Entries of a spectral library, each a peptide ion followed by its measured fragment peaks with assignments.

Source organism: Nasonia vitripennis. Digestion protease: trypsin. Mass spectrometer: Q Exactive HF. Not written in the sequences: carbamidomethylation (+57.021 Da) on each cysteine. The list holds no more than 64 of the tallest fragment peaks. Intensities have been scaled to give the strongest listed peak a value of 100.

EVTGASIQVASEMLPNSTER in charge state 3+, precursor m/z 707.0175
147.112 4
159.091 17
170.060 7
171.113 7 internal VA
173.091 5
173.129 6
175.119 16 y1
183.113 6
185.165 9
200.139 5
201.088 9
201.123 17 a2
213.087 7
213.159 4
229.118 6 b2
235.144 7
243.133 5
249.160 12
270.107 7
272.173 6
281.149 5
312.155 5 b3-H2O
352.172 11 y6++
364.151 7
369.175 6 b4-H2O
399.150 5
440.210 6 b5-H2O
530.253 6
606.282 7 y5
640.324 5 b7-H2O
686.312 8 y6-NH3
689.354 11
703.337 100 y6
768.383 4 b8-H2O
786.393 6 b8
804.386 15
816.420 17 y7
858.769 6
866.414 19
867.430 14
873.449 6
884.423 5
885.450 9
908.444 5
909.461 6
915.460 6
916.464 7
917.467 11
930.497 12
937.450 30 y18-NH3++
945.463 5
947.462 17 y8
953.496 4
1013.466 5
1014.470 5
1050.536 12
1057.519 4
1076.491 7 y9
1104.543 7
1154.554 4
1163.538 15 y10
1199.570 12
1213.578 5
1234.564 9 y11
Confidence: almost certain